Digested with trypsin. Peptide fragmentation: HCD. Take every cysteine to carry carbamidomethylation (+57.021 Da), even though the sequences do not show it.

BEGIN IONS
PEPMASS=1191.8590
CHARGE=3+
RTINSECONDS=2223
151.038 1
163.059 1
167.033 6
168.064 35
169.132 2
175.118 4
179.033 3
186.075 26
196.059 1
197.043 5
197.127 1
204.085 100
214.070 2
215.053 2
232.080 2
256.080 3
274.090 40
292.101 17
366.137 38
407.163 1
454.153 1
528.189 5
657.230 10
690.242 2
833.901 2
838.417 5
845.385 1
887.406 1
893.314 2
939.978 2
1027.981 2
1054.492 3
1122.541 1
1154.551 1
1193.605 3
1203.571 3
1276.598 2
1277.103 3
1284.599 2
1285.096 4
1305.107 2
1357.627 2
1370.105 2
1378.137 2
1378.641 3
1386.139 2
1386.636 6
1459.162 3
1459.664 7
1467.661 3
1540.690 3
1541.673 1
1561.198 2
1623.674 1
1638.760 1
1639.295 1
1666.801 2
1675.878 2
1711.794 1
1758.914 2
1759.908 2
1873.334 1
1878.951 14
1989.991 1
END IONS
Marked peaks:
175.118	y1+
838.417	y6+
1054.492	y8+
168.064	HexNAc-2H2O
186.075	HexNAc-H2O
204.085	HexNAc
274.090	NeuAc-H2O
292.101	NeuAc
366.137	HexHexNAc
528.189	Hex2HexNAc
657.230	HexHexNAcNeuAc
939.978	Y1++
1122.541	Y3++
1203.571	Y4++
1284.599	Y5++
1675.878	Y0+
1878.951	Y1+
169.132	int(PV-CO)
197.127	int(PV)
1285.096	Y5++ 13C
Call: VLPVNVTDYCQLVR, glycosylated (about 1898 Da of glycan, composition uncertain) (high)